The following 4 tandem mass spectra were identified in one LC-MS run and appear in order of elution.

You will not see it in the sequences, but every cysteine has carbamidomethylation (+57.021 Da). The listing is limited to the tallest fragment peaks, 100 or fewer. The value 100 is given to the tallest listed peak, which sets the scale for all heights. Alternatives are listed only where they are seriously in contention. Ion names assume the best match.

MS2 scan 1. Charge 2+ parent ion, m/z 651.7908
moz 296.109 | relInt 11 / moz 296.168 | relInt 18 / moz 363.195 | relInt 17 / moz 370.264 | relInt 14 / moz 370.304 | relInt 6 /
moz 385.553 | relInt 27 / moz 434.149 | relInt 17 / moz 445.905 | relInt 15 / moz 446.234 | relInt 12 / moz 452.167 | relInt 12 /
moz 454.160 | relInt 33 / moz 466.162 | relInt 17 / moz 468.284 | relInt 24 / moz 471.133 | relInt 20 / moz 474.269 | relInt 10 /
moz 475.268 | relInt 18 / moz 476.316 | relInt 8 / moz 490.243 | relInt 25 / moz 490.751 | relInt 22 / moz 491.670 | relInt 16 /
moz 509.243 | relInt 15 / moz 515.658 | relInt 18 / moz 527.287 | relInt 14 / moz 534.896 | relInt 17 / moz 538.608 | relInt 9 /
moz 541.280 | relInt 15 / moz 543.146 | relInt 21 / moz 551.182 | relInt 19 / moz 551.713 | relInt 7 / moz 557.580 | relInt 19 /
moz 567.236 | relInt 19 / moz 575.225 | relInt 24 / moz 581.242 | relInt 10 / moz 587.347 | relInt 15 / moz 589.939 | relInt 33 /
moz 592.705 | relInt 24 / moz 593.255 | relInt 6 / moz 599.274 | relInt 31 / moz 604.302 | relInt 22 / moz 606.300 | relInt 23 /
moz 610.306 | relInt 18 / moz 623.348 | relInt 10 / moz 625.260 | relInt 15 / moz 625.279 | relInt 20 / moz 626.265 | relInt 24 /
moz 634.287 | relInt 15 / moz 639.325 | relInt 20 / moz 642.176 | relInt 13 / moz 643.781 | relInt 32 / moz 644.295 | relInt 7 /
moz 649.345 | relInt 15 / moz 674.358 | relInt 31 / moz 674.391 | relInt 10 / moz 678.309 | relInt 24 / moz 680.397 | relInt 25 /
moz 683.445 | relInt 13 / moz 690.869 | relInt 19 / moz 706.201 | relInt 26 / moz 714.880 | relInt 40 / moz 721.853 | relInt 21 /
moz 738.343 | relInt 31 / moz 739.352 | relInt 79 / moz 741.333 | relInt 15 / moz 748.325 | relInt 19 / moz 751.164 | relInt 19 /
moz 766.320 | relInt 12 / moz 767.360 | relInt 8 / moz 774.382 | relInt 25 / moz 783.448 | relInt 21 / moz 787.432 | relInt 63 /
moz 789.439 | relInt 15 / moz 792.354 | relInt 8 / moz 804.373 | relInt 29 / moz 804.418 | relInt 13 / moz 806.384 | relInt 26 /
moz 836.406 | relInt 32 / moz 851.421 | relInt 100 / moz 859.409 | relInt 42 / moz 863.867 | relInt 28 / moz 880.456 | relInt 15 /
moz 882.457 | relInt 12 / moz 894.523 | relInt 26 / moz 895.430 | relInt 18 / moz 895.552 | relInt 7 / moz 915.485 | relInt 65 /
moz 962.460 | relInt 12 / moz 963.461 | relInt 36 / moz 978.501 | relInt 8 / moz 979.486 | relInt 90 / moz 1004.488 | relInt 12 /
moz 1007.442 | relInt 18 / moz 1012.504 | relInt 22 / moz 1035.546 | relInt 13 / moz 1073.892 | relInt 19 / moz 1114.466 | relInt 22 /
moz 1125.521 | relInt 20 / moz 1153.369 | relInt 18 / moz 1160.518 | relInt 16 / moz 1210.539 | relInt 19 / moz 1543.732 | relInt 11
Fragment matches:
363.195	y3
625.260	y5
738.343	y6
851.421	y7
979.486	y8
490.243	y8^2
452.167	b3
446.234	y4-CH4SO
787.432	y7-CH4SO
915.485	y8-CH4SO
962.460	y8-NH3
1125.521	y9-NH3
434.149	b3-H2O
296.109	a2
Candidate peptides:
* CYQLLDM[+15.9949]TSR: almost certain
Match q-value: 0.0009; From protein: Squalene synthase (erg9, P36596); Protein positions: 38-47; Observed mass: 1301.567 Da; Order taken from the database: C1-Y2, D6-M7, T8-R10

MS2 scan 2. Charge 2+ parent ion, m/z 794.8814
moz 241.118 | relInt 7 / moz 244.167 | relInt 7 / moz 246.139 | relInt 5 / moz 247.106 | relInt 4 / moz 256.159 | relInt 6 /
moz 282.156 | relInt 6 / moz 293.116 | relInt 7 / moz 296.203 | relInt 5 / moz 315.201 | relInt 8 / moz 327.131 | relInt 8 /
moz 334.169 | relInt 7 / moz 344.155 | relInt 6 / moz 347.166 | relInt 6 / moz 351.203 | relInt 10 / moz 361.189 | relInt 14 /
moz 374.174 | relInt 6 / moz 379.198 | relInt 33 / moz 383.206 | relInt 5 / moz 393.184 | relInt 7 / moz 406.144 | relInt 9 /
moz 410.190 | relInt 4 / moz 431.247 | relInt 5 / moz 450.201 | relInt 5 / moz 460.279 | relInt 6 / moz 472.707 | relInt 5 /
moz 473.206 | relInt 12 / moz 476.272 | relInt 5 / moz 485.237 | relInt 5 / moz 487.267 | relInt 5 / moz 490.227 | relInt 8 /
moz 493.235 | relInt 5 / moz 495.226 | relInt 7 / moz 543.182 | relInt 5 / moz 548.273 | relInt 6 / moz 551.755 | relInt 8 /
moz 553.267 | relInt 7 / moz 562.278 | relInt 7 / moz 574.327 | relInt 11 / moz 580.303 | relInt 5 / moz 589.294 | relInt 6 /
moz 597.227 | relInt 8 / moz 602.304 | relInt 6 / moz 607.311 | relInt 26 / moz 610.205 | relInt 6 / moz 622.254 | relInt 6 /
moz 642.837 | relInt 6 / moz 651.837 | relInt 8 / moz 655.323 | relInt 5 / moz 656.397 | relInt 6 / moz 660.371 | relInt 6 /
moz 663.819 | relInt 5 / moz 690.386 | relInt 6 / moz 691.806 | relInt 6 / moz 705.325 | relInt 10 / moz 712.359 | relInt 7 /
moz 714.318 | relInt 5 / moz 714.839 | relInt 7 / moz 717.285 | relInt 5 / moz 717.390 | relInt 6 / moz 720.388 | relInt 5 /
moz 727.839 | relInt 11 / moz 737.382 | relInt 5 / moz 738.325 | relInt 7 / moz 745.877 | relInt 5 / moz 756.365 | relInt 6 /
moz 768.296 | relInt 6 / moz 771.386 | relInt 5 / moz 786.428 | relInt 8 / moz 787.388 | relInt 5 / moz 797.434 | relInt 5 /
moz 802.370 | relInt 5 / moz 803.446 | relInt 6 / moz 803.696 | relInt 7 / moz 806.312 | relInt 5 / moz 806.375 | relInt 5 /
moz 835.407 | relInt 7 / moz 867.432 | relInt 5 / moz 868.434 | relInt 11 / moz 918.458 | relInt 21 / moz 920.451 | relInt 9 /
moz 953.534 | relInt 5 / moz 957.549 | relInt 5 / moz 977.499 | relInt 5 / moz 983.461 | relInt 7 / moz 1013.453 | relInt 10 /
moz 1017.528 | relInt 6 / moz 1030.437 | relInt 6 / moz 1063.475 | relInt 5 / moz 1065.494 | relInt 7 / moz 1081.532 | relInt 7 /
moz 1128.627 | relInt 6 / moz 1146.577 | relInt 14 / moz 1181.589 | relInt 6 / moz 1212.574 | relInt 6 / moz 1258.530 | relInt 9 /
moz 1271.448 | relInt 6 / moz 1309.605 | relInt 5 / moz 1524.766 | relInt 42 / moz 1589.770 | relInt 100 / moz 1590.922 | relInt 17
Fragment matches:
460.279	y4
720.388	y6
867.432	y7
1081.532	y9
379.198	b3
607.311	b5
1258.530	b10
656.397	y6-CH4SO
918.458	y8-CH4SO
1017.528	y9-CH4SO
1146.577	y10-CH4SO
361.189	b3-H2O
490.227	b4-H2O
589.294	b5-H2O
1065.494	b9-CH4SO
351.203	a3
Candidate peptides:
* SKYEVDM[+15.9949]LM[+15.9949]EIAK: almost certain
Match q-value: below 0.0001; From protein: Dehydrodolichyl diphosphate synthase complex subunit SPAC4D7.04c (SPAC4D7.04c, O14171); Protein positions: 95-107; Observed mass: 1587.748 Da; Order taken from the database: S1-Y3, L8-M9, I11-K13

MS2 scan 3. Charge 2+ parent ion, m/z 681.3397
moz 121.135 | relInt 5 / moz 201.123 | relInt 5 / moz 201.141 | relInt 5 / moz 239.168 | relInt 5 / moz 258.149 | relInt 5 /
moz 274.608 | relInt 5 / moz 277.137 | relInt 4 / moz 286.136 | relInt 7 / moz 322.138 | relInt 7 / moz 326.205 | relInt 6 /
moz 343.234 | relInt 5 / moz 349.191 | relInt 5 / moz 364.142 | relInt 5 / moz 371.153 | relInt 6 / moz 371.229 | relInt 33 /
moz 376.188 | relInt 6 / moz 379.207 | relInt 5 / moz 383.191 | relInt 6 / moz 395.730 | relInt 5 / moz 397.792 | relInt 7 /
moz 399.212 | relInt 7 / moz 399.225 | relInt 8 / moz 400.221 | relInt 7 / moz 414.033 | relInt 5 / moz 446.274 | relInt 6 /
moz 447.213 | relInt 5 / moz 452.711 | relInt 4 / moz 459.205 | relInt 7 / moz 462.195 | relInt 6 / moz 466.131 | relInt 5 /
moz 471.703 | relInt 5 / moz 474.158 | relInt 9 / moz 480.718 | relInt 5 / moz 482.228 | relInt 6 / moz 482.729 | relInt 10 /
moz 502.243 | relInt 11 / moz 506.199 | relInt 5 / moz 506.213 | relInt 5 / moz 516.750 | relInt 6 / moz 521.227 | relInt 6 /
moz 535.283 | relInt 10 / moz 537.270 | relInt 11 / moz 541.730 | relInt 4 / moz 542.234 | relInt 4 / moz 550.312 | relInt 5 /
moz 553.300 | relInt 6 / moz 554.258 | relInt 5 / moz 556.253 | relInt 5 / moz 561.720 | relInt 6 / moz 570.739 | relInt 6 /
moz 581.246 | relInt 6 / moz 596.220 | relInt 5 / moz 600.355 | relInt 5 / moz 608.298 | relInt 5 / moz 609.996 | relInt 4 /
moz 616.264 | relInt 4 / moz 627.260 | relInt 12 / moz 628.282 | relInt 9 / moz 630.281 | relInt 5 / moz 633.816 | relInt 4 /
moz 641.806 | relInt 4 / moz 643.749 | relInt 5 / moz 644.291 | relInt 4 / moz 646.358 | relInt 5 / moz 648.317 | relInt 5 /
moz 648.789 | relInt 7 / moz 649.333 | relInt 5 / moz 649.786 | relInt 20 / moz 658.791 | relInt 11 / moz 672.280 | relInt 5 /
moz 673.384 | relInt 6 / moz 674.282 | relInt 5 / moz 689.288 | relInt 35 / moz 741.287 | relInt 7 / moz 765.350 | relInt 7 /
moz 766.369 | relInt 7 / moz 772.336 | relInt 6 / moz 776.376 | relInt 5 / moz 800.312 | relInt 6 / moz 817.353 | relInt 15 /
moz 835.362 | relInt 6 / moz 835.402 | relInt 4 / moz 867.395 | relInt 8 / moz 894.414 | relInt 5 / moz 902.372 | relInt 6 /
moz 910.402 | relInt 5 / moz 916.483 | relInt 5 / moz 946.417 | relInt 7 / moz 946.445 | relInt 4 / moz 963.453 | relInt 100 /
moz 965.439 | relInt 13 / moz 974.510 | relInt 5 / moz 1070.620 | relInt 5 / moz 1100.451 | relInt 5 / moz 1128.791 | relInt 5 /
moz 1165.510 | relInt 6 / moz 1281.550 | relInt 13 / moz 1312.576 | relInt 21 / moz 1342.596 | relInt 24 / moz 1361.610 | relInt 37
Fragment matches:
537.270	y4
765.350	y6
963.453	y8
482.228	y8^2
286.136	b3
399.225	b4
946.417	y8-NH3
258.149	a3
371.229	a4
Candidate peptides:
* LGDIPTNNFDQK: highly likely
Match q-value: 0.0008; From protein: Heat shock protein 60, mitochondrial (hsp60, Q09864); Protein positions: 458-469; Observed mass: 1360.665 Da; Order taken from the database: L1-D3, P5-T6, F9-K12

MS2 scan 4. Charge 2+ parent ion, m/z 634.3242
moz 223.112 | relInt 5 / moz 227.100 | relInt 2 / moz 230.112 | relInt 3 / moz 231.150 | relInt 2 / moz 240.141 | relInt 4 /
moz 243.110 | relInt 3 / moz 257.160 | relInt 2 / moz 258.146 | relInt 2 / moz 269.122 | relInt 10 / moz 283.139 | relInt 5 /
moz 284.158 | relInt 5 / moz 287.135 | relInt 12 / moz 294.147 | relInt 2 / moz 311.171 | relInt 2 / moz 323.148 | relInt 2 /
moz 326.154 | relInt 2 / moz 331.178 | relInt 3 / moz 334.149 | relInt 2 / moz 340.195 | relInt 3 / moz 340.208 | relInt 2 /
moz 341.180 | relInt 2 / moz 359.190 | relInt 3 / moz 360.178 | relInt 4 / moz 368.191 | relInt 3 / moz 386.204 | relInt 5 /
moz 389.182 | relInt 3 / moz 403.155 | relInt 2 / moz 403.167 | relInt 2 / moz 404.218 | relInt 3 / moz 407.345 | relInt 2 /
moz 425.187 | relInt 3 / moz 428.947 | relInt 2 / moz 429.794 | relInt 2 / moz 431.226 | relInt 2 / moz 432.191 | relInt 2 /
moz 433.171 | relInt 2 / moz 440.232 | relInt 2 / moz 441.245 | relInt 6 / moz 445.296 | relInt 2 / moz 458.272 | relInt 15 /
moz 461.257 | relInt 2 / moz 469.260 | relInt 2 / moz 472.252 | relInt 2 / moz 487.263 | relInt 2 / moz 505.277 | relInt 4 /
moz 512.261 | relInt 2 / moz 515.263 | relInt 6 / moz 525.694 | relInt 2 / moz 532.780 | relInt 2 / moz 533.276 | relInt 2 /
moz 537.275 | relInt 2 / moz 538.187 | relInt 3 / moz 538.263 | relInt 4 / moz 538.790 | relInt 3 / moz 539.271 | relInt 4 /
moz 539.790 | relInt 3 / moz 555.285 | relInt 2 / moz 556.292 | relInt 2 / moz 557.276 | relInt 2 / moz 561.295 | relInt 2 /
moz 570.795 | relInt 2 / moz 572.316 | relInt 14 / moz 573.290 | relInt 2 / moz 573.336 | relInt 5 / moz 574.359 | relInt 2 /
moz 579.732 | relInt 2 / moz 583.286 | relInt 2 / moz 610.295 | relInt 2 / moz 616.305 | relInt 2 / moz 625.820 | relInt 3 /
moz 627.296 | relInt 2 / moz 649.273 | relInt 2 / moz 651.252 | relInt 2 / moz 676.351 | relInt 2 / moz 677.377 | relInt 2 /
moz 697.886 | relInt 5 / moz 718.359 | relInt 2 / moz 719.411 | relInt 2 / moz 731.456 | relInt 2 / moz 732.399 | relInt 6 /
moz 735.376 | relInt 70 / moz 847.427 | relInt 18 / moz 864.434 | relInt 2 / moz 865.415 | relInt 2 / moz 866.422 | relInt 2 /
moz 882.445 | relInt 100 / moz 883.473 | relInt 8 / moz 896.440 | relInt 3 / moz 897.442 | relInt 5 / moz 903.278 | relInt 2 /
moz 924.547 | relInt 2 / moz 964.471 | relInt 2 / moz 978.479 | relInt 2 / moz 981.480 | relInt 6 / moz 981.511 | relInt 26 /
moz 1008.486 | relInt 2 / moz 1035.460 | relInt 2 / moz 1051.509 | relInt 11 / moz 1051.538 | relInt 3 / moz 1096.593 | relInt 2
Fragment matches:
458.272	y4
572.316	y5
735.376	y6
368.191	y6^2
882.445	y7
981.511	y8
287.135	b4
386.204	b5
533.276	b6
441.245	y4-NH3
555.285	y5-NH3
718.359	y6-NH3
359.190	y6-H2O^2
864.434	y7-H2O
865.415	y7-NH3
532.780	y9-H2O^2
561.295	y10-H2O^2
269.122	b4-H2O
515.263	b6-H2O
505.277	a6
625.820	precursor-NH3^2
230.112	AGT internal
258.146	GTV internal
284.158	PVS internal
311.171	NPV internal
Candidate peptides:
* GAGTVFYNPVSR: highly likely
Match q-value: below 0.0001; From protein: RNA-binding protein rnc1 (rnc1, O74919); Protein positions: 254-265; Observed mass: 1266.634 Da; Order taken from the database: G1-T4, P9-R12

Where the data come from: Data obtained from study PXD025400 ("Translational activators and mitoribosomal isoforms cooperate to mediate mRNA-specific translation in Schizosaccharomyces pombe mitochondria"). The sample comes from Schizosaccharomyces pombe 927. Conditions of this sample: material: mitochondria; extract: anti-cMyc immunoprecipitate. Proteolytic enzyme: trypsin. Instrument for these spectra: timsTOF Pro.